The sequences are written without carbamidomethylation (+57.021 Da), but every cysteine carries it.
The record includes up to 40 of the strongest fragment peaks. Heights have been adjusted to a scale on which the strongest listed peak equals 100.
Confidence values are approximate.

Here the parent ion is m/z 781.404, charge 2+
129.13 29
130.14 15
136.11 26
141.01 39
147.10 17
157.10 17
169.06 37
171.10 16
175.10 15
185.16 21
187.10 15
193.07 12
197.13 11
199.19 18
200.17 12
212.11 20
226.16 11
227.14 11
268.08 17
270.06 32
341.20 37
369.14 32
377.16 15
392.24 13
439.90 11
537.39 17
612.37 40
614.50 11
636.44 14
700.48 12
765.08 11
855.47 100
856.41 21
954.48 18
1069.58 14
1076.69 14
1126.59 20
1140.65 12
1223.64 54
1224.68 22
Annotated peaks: {"175.10": "y1", "855.47": "y7", "954.48": "y8", "1069.58": "y9", "1126.59": "y10", "1223.64": "y11", "612.37": "y11^2+", "171.10": "b2", "268.08": "b3", "1224.68": "b13", "157.10": "y1-H2O", "136.11": "imm(Y)", "856.41": "y7 M+1"}
Interpretation: VAPAPGDVPVFSSYR (very high)
Modified residues: none
Formula: C72H108N18O21
Intensity explained: 43%
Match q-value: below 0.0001
Measured neutral mass: 1560.793 Da
Order not fixed by the main ion series: V1-A2, P9-S13

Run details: Taxon: Mycolicibacterium smegmatis. Sample details: material: whole cells; medium: Middlebrook 7H9; time: mid-exponential phase (OD600 0.8); genotype: wild type. For digestion, trypsin was used. The instrument in this experiment was Orbitrap Fusion. Expect fragment mass errors of up to 0.5 m/z.